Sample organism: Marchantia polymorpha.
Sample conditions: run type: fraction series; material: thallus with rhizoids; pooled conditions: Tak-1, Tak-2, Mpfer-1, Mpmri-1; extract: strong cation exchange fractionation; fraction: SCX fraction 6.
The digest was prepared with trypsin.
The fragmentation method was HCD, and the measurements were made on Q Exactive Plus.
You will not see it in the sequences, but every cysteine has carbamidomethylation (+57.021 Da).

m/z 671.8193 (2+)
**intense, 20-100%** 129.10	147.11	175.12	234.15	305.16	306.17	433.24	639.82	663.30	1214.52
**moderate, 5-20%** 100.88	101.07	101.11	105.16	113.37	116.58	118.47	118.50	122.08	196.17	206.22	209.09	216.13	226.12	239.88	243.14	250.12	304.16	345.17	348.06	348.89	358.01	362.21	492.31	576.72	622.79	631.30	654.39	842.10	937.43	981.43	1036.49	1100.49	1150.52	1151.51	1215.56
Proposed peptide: KNYDEM(+15.99)LAQSK 99%
Mods: oxidation on M6; Formula: C56H91N15O21S; Share of listed intensity explained: 56%; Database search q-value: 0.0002; Protein: ATP-dependent Clp protease proteolytic subunit (AXG93_4735s1030, A0A176WNJ4); Position in protein: 372-382; Residues the ladder does not order: D4-L7
Fragment ions: 147.11: y1 +K | 234.15: y2 +S | 362.21: y3 +Q | 433.24: y4 +A | 937.43: y8 | 1100.49: y9 +Y | 1214.52: y10 +N | 243.14: b2 +KN | 981.43: b8 | 129.10: y1-18 | 216.13: y2-18 | 345.17: y3-17 | 1036.49: y9-64 | 226.12: b2-17 | 101.11: a1 | 639.82: prec-64^2 | 663.30: prec-17^2 | 101.07: imm(Q)